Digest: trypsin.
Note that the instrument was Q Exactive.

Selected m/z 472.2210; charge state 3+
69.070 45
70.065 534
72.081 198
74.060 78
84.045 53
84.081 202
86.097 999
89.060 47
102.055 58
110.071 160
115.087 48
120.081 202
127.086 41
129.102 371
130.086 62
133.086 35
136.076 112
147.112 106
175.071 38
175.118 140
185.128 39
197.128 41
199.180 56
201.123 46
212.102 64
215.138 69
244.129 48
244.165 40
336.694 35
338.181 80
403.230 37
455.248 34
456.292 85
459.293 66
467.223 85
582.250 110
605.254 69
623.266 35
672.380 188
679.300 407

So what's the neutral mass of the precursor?
It is 1413.641 Da, since (m/z − 1.00728) × 3 gives that value.

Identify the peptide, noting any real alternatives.
- KDDYTIPDEYR, probability 0.99

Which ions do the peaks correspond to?
175.118 = y1, 338.181 = y2, 467.223 = y3, 582.250 = y4, 679.300 = y5, 244.129 = b2, 623.266 = b5, 605.254 = b5-H2O, 197.128 = int(TI-H2O), 215.138 = int(TI), 70.065 = imm. P, 74.060 = imm. T, 84.045 = imm. E-H2O, 84.081 = imm. K-NH3, 86.097 = imm. L/I, 102.055 = imm. E, 136.076 = imm. Y

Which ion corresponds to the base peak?
The peak at m/z 86.097 comes from imm. L/I, that is, the immonium ion of leucine or isoleucine.

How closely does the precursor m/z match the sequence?
Theoretical m/z 472.2210; mass error 0.0 ppm.

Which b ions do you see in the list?
b2 and b5.